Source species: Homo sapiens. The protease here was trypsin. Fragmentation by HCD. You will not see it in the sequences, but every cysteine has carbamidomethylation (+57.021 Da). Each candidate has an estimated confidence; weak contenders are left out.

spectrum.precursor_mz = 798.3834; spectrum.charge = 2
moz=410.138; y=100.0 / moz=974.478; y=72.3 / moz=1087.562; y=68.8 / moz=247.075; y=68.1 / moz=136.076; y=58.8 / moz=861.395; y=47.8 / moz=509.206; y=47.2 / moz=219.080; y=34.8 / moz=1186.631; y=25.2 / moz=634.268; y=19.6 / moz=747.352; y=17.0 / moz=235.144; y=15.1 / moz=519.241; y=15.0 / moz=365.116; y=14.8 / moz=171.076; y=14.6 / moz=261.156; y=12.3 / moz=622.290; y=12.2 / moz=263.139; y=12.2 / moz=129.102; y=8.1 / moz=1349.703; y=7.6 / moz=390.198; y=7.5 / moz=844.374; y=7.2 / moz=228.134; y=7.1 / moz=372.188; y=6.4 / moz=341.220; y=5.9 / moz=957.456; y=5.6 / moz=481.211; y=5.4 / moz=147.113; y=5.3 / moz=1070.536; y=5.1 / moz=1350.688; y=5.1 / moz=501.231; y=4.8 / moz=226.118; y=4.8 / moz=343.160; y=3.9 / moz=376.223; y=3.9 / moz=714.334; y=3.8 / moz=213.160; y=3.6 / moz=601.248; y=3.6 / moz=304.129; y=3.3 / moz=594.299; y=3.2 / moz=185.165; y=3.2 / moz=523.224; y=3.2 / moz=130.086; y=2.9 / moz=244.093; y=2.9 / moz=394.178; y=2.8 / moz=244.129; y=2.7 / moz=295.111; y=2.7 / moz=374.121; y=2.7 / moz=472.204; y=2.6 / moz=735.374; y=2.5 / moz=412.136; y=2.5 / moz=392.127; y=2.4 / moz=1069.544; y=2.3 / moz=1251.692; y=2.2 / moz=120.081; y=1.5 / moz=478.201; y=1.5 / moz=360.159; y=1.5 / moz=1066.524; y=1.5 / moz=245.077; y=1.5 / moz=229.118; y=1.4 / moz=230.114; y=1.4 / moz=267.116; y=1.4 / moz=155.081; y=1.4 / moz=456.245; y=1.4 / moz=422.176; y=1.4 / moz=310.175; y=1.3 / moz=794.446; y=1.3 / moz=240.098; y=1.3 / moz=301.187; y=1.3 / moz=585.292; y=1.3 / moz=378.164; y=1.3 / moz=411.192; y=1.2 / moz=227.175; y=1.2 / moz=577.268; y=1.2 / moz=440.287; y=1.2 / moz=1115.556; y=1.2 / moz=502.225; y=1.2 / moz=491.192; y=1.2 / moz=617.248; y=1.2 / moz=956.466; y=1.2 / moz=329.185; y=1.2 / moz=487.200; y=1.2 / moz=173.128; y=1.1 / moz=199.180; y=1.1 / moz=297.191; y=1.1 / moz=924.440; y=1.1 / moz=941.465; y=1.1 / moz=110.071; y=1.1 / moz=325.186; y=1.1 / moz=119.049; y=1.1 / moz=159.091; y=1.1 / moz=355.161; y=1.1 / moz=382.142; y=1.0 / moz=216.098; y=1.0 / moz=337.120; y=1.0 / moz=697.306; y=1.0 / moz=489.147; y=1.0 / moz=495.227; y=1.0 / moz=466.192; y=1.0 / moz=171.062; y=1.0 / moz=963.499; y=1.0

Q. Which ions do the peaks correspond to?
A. [(147.113, "y1 +K"), (261.156, "y2 +N"), (390.198, "y3 +E"), (519.241, "y4 +E"), (634.268, "y5 +D"), (747.352, "y6 +L"), (861.395, "y7 +N"), (974.478, "y8 +L"), (1087.562, "y9 +I"), (1186.631, "y10 +V"), (1349.703, "y11 +Y"), (247.075, "b2 +DM"), (410.138, "b3 +Y"), (509.206, "b4 +V"), (622.290, "b5 +I"), (735.374, "b6 +L"), (129.102, "y1-H2O"), (130.086, "y1-NH3"), (244.129, "y2-NH3"), (372.188, "y3-H2O"), (501.231, "y4-H2O"), (844.374, "y7-NH3"), (956.466, "y8-H2O"), (957.456, "y8-NH3"), (1069.544, "y9-H2O"), (1070.536, "y9-NH3"), (392.127, "b3-H2O"), (491.192, "b4-H2O"), (219.080, "a2"), (382.142, "a3"), (481.211, "a4"), (594.299, "a5"), (185.165, "int VI-CO"), (199.180, "int IL-CO"), (213.160, "int VI"), (216.098, "int EN-CO"), (227.175, "int IL"), (228.134, "int LN"), (229.118, "int LD"), (235.144, "int YV-CO"), (244.093, "int EN"), (245.077, "int DE"), (263.139, "int YV"), (267.116, "int MY-CO"), (295.111, "int MY"), (341.220, "int ILN"), (343.160, "int NLD"), (374.121, "int DEE"), (376.223, "int YVI"), (394.178, "int MYV"), (440.287, "int VILN"), (456.245, "int LNLD"), (472.204, "int NLDE"), (487.200, "int LDEE"), (136.076, "immonium Y")]

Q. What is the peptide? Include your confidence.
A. DMYVILNLDEENK
Reliability: 0.99

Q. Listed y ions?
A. y1, y2, y3, y4, y5, y6, y7, y8, y9, y10 and y11.

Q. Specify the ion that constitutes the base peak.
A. At m/z 410.138: b3, corresponding to the first 3 residues (DMY), charge 1+.